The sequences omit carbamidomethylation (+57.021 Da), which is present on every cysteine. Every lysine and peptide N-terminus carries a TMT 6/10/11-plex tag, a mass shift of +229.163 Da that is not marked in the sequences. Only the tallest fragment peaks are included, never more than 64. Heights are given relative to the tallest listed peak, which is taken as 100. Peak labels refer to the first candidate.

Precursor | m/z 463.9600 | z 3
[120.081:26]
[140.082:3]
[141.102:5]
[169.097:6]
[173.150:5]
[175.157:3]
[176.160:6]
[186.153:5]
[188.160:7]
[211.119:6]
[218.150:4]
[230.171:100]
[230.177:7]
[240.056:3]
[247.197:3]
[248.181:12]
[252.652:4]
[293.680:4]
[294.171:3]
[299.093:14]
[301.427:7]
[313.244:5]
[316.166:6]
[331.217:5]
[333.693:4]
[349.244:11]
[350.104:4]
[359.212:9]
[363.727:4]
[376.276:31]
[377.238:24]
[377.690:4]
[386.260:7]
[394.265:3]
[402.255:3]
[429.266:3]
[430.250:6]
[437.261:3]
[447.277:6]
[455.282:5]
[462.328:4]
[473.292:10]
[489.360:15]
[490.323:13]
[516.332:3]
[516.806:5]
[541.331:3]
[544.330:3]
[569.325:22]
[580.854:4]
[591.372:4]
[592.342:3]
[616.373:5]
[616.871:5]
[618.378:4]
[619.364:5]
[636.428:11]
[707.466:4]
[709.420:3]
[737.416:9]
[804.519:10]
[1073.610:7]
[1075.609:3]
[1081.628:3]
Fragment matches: 376.276 is y1 +K, 489.360 is y2 +L, 636.428 is y3 +F, 707.466 is y4 +A, 804.519 is y5 +P, 516.332 is y7²⁺ +AR, 359.212 is b1 +E, 430.250 is b2 +A, 293.680 is b3²⁺ +R, 569.325 is b3-NH3, 333.693 is b4-NH3²⁺, 737.416 is b5-NH3, 331.217 is a1, 402.255 is a2, 316.166 is internal PAF, 120.081 is immonium F, 230.171 is whole tag
Potential peptides:
1) EARPAFLK - confident
Modified residues: only the fixed ones | Formula: C59[13C]8H110N14[15N]2O15 | Monoisotopic mass: 1388.8546 Da | Precursor mass error: +2.6 ppm | Explained intensity: 50% | Protein: Rho guanine nucleotide exchange factor 17 (Arhgef17, Q80U35) | Location: 1173-1180 | Organism: Mus musculus | Observed mass: 1388.858 Da | Stretches of unproven order: none

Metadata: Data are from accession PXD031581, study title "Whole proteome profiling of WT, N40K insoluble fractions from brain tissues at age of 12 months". The sample derives from Mus musculus. Recorded for this sample: run type: fraction series; material: hippocampus; time: 12 months of age; extract: RIPA-insoluble fraction (8 M urea, 2% SDS); tmt mix: wild type and N40K transgenic; fraction: 15. The protease used was trypsin. Peptides were fragmented with HCD and the spectra were recorded on Q Exactive HF.